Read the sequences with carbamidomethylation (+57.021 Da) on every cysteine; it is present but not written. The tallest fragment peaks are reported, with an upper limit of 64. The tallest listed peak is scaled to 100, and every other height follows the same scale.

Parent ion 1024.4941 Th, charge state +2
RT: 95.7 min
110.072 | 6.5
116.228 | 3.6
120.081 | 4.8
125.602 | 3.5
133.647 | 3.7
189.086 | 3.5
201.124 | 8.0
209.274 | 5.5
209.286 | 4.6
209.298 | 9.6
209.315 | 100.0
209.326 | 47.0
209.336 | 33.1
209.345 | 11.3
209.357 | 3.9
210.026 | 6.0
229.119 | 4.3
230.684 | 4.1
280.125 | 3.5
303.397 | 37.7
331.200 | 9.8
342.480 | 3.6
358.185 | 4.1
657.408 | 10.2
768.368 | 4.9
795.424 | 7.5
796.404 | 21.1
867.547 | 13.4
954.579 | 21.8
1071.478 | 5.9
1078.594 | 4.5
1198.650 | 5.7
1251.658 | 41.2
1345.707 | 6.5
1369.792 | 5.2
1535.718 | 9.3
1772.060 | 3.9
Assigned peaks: 331.200 [y3], 657.408 [y6], 867.547 [y8], 954.579 [y9], 1198.650 [y11], 229.119 [b2], 201.124 [a2], 120.081 [Imm-F]
Possible sequences:
1. VEGEQCFEDSPIGRLPSK, 0.90
Chemical formula: C87H138N24O31S
Backbone bonds with an ion: 6 of 17
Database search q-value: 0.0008
Taxon: Drosophila melanogaster
Neutral mass: 2046.974 Da
Order taken from the database: V1-E2, G3-F7, E8-D9, P11-I12, G13-L15, P16-K18

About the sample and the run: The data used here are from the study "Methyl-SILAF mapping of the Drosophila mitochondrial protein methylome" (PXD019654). The sample originates from Drosophila melanogaster. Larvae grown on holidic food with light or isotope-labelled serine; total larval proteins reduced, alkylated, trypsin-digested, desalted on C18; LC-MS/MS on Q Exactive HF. Cleaved with trypsin. Frag. method: HCD.